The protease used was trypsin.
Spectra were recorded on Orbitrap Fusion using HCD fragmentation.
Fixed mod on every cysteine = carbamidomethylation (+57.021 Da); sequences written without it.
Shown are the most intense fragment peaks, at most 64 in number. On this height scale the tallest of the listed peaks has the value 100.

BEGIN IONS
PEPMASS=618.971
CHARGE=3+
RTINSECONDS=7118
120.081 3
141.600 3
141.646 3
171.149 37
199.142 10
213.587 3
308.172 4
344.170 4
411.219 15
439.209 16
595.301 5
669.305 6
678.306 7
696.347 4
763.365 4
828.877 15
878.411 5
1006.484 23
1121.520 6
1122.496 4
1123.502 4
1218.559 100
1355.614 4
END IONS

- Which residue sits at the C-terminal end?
  Arginine [R].

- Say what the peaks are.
  y(4) = 595.301, y(5) +T = 696.347, y(7) +YF = 1006.484, y(8) +D = 1121.520, y(9) +P = 1218.559, y(10) +H = 1355.614, y(10)^2 = 678.306, y(12)^2 +GL = 763.365, y(13)^2 +M = 828.877, y(14)^2 +V = 878.411, b(2) +VV = 199.142, y(2)-NH3 = 344.170, y(10)-H2O^2 = 669.305, a(2) = 171.149, int GLH = 308.172, int MGLH = 439.209, F immonium = 120.081

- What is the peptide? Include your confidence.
  VVMGLHPDYFTSFWR (99%)

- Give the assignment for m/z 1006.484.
  The peak at m/z 1006.484 is the ion y(7), which here means the last 7 residues (YFTSFWR), charge 1+.